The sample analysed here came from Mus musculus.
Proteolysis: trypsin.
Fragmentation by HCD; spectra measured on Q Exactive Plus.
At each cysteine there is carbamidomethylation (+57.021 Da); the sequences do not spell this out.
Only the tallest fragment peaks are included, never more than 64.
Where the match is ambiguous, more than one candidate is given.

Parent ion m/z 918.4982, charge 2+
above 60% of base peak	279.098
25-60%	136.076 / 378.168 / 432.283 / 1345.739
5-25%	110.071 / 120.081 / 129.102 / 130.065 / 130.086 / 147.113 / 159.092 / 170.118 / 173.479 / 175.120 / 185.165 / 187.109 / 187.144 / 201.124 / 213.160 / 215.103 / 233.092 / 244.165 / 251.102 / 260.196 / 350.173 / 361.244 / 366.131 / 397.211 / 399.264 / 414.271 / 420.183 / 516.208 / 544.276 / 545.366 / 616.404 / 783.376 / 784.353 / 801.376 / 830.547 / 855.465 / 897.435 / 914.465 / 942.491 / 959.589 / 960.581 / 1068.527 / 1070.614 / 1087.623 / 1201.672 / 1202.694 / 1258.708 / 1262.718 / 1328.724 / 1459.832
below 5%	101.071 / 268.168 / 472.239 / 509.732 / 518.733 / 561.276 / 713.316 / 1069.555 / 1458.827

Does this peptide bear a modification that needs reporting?
Yes. Present: hydroxyisobutyrylation on K10.

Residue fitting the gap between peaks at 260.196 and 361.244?
A difference of 101.048 is observed; it matches threonine (T), residue mass 101.048.

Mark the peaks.
* 147.11 = y1
* 260.20 = y2
* 361.24 = y3
* 432.28 = y4
* 545.37 = y5
* 616.40 = y6
* 830.55 = y7
* 959.59 = y8
* 1087.62 = y9
* 1201.67 = y10
* 1258.71 = y11
* 1345.74 = y12
* 1458.83 = y13
* 279.10 = b2
* 378.17 = b3
* 129.10 = y1-H2O
* 130.09 = y1-NH3
* 414.27 = y4-H2O
* 1070.61 = y9-NH3
* 1328.72 = y12-NH3
* 251.10 = a2
* 350.17 = a3
* 185.17 = internal VL-CO
* 187.11 = internal DV-CO
* 201.12 = internal LS
* 213.16 = internal VL
* 215.10 = internal DV
* 399.26 = internal K(hib)AI
* 472.24 = internal QEK(hib)
* 101.07 = imm(Q)
* 136.08 = imm(Y)
* 1459.83 = y13 13C

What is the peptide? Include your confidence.
YDVLSGNQEK(hib)AIATLK (confidence 0.90)

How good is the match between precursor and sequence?
The error is +7.7 ppm, given a calculated m/z of 918.4911.

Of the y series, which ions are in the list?
y1, y2, y3, y4, y5, y6, y7, y8, y9, y10, y11, y12 and y13.

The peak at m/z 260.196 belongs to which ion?
The ion y2 gives the peak at m/z 260.196; it corresponds to the last 2 residues (LK), charge 1+.